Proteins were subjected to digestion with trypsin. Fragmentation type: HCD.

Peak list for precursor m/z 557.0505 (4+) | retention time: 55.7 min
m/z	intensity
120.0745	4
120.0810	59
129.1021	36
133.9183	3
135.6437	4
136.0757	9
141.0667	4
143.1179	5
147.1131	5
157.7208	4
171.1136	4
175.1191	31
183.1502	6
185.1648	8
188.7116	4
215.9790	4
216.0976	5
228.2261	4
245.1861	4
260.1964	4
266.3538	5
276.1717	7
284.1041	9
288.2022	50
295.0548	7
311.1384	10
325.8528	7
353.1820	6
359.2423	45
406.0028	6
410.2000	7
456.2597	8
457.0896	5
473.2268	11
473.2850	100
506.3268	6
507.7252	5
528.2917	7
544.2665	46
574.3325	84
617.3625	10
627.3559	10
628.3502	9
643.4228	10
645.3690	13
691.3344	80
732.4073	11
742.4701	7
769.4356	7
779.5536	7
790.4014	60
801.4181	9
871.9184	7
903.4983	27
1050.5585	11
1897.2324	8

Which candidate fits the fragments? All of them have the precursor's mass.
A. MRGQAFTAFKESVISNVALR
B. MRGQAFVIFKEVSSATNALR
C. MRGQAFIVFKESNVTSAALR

Option B.

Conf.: 99%
Fragment assignments: imm(F) (120.0810); y1 (175.1191); internal-TN (216.0976); internal-FK (276.1717); y2 (288.2022); y3 (359.2423); y4-NH3 (456.2597); b4 (473.2268); y4 (473.2850); b5 (544.2665); y5 (574.3325); y6-H2O (627.3559); y6-NH3 (628.3502); y6 (645.3690); b6 (691.3344); y7 (732.4073); b7 (790.4014); y8-H2O (801.4181); b8 (903.4983); b9 (1050.5585)